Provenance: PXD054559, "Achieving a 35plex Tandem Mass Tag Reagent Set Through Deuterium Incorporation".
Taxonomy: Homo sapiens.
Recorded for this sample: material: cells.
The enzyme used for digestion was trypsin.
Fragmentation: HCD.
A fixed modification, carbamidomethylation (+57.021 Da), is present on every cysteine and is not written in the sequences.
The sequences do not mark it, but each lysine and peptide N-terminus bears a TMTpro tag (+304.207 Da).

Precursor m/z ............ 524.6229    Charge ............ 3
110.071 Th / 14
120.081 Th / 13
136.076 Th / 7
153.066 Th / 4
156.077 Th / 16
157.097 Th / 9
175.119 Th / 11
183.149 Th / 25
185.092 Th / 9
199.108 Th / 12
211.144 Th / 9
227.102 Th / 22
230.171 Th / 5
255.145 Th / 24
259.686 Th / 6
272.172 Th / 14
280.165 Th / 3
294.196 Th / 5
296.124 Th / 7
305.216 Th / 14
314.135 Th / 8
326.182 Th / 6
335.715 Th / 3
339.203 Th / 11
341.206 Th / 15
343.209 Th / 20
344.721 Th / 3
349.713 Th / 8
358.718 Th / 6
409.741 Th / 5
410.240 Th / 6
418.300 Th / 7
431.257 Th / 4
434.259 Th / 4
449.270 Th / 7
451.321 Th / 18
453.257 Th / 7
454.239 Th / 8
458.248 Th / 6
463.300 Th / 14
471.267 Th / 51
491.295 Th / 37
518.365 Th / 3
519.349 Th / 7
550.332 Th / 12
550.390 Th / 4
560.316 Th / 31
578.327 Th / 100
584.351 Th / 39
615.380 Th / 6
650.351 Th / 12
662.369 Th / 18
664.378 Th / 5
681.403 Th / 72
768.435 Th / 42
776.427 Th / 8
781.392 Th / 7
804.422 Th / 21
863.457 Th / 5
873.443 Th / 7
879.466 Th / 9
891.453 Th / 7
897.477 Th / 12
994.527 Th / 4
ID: WSPESPLQAPR
How sure: high
Competing matches: n/a
Formula: C65[13C]7H111N17[15N]2O20
Error: +2.6 ppm
Matched intensity: 78%
Protein's organism: Homo sapiens
Residues whose order the peaks leave open: none
Assigned peaks:
* 157.10 = internal SP-CO
* 175.12 = y1
* 183.15 = internal PL-CO
* 185.09 = internal SP
* 199.11 = internal PE-CO
* 211.14 = internal PL
* 227.10 = internal PE
* 255.15 = y2-NH3
* 272.17 = y2
* 296.12 = internal SPE-H2O
* 305.22 = whole tag
* 314.14 = internal SPE
* 326.18 = y3-NH3
* 339.20 = internal PLQ
* 341.21 = y6++
* 343.21 = y3
* 410.24 = internal PLQA
* 453.26 = y4-H2O
* 454.24 = y4-NH3
* 463.30 = a1
* 471.27 = y4
* 491.30 = b1
* 550.33 = a2
* 560.32 = b2-H2O
* 578.33 = b2
* 584.35 = y5
* 664.38 = y6-NH3
* 681.40 = y6
* 768.44 = y7
* 776.43 = a4
* 804.42 = b4
* 863.46 = a5
* 873.44 = b5-H2O
* 879.47 = y8-H2O
* 891.45 = b5
* 897.48 = y8
* 994.53 = y9